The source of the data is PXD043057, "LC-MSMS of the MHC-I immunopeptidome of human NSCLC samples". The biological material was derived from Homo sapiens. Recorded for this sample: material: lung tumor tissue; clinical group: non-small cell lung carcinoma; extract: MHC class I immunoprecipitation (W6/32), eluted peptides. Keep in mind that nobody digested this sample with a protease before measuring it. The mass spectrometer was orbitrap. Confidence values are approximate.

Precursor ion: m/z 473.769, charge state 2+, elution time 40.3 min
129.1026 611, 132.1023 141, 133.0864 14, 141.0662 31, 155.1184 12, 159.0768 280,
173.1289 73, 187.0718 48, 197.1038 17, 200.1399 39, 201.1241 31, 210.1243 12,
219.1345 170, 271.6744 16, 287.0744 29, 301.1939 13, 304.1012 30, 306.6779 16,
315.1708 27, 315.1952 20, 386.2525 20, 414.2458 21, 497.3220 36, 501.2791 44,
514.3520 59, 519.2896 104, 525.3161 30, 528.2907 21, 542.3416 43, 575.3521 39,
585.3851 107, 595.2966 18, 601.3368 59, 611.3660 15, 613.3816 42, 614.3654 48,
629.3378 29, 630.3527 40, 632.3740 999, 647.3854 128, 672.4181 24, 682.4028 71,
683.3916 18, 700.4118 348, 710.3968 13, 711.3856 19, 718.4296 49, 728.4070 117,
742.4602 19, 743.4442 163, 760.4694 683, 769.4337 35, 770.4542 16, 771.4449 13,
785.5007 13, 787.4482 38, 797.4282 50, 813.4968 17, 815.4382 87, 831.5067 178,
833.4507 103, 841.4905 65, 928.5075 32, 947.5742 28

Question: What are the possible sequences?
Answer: DAKGRTVSL, probability 0.99

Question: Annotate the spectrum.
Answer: 132.1023 is y1; 159.0768 is a2; 187.0718 is b2; 200.1399 is int(AK); 201.1241 is y2-18; 219.1345 is y2; 315.1708 is b3; 414.2458 is int(GRTV); 528.2907 is b5; 575.3521 is y5; 614.3654 is y6-18; 629.3378 is b6; 632.3740 is y6; 700.4118 is a7; 710.3968 is b7-18; 711.3856 is b7-17; 728.4070 is b7; 742.4602 is y7-18; 743.4442 is y7-17; 760.4694 is y7; 787.4482 is a8; 797.4282 is b8-18; 813.4968 is y8-18; 815.4382 is b8; 831.5067 is y8

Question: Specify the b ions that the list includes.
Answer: b2, b3, b5, b6, b7 and b8.

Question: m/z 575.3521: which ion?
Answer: m/z 575.3521 is due to y5, that is, the last 5 residues (RTVSL), charge 1+.

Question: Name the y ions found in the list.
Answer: y1, y2, y5, y6, y7 and y8.

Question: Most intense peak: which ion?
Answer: The annotation at m/z 632.3740 is y6, which stands for the last 6 residues (GRTVSL), charge 1+.